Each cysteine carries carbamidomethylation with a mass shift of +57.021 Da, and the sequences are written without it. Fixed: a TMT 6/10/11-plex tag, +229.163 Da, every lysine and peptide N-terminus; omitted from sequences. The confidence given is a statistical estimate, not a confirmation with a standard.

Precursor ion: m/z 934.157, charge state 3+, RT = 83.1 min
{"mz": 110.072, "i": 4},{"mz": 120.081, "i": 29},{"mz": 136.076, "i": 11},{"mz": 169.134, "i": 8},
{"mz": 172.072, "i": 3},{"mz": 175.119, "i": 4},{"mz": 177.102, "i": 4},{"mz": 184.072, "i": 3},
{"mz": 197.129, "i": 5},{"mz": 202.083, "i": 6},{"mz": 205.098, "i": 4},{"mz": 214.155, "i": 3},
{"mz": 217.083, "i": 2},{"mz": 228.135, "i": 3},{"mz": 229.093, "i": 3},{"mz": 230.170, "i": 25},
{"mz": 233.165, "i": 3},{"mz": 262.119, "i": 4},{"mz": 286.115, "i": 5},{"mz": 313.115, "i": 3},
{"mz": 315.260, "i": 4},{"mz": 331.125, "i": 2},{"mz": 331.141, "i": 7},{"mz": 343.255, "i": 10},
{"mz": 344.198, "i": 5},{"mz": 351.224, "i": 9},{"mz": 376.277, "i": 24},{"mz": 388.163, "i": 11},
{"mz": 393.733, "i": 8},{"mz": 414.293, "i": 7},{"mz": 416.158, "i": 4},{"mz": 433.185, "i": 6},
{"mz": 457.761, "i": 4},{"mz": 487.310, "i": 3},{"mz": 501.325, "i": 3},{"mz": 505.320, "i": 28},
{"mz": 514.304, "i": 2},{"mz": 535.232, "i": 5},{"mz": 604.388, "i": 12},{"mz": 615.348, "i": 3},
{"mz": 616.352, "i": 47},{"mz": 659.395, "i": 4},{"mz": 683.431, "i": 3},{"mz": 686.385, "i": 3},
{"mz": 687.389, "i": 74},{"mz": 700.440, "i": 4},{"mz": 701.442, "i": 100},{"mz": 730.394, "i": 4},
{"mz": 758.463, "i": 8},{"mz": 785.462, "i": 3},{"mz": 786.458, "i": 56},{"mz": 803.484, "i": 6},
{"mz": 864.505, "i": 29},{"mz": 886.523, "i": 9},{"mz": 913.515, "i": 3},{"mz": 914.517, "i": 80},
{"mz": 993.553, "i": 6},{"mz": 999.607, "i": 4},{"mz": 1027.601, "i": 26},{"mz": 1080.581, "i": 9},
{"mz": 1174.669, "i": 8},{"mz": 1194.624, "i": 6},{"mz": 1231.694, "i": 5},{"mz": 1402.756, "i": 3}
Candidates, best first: {"IASDAVQIFGGNGFNSEYPVEK": "near certain, 99%"}
Formula: C121[13C]8H196N28[15N]2O39; Backbone bonds with an ion: 19 of 21; Protein: Medium-chain specific acyl-CoA dehydrogenase, mitochondrial (Mcad, Q9VSA3); Residues the ladder does not order: G11-N12, G13-F14
Assigned peaks: y1 at 376.28 | y2 at 505.32 | y3 at 604.39 | y4 at 701.44 | y4(2+) at 351.22 | y5 at 864.51 | y6 at 993.55 | y7 at 1080.58 | y8 at 1194.62 | b1 at 343.26 | b2 at 414.29 | b3 at 501.33 | b4 at 616.35 | b5 at 687.39 | b6 at 786.46 | b7 at 914.52 | b8 at 1027.60 | b9 at 1174.67 | b10 at 1231.69 | b12 at 1402.76 | y2-H2O at 487.31 | y4-H2O at 683.43 | a1 at 315.26 | a5 at 659.40 | a6 at 758.46 | a7 at 886.52 | a8 at 999.61 | int. PV-CO at 169.13 | int. GN at 172.07 | int. FG-CO at 177.10 | int. NS-H2O at 184.07 | int. PV at 197.13 | int. NS at 202.08 | int. FG at 205.10 | int. SE at 217.08 | int. VQ at 228.14 | int. GGN at 229.09 | int. FN at 262.12 | int. GGNG at 286.12 | int. NSE-H2O at 313.12 | int. NSE at 331.13 | int. NGFN at 433.19 | Imm-F at 120.08 | Imm-Y at 136.08 | whole tag at 230.17

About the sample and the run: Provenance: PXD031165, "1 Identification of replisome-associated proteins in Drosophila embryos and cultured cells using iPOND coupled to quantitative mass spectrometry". The specimen is from Drosophila melanogaster. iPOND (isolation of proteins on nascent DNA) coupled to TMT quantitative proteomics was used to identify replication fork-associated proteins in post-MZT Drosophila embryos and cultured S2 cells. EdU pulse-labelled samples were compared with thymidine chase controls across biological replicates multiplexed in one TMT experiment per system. Sample conditions: extract: iPOND streptavidin pull-down of EdU-labelled nascent chromatin; multiplexed conditions: EdU pulse and thymidine chase replicates. Cleavage enzyme: trypsin. Spectra were acquired by HCD fragmentation.